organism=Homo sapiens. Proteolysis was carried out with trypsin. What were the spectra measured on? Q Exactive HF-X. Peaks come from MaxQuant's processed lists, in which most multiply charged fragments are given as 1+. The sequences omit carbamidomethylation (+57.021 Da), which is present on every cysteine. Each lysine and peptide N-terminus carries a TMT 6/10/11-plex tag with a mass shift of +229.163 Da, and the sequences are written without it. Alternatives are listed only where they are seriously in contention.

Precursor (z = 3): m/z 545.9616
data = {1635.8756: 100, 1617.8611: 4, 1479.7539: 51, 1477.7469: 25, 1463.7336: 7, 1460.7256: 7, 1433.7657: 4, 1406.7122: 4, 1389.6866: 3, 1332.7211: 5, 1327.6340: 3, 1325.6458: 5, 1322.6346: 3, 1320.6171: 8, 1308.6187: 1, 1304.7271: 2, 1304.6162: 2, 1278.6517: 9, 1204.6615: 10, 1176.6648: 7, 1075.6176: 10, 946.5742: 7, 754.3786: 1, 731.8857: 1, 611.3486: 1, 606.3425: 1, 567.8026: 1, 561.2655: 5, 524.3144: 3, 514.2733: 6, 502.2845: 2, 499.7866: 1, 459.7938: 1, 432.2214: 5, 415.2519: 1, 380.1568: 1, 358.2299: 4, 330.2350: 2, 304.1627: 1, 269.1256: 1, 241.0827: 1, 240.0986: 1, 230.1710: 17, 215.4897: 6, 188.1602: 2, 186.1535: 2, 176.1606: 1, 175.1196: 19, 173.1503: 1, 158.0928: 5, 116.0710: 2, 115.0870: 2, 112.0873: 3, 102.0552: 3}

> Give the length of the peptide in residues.
Residues: 10.

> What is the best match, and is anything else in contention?
QGSSKEEQER [99%]

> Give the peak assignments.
{"102.0552": "immonium E", "112.0873": "immonium R-NH3", "158.0928": "y1-NH3", "175.1196": "y1", "230.1710": "cleaved tag", "304.1627": "y2", "330.2350": "a1", "358.2299": "b1", "415.2519": "b2", "432.2214": "y3", "502.2845": "b3", "561.2655": "y4", "567.8026": "y7 2+", "946.5742": "b5", "1075.6176": "b6", "1176.6648": "a7", "1204.6615": "b7", "1278.6517": "y9", "1304.7271": "a8", "1332.7211": "b8", "1635.8756": "precursor"}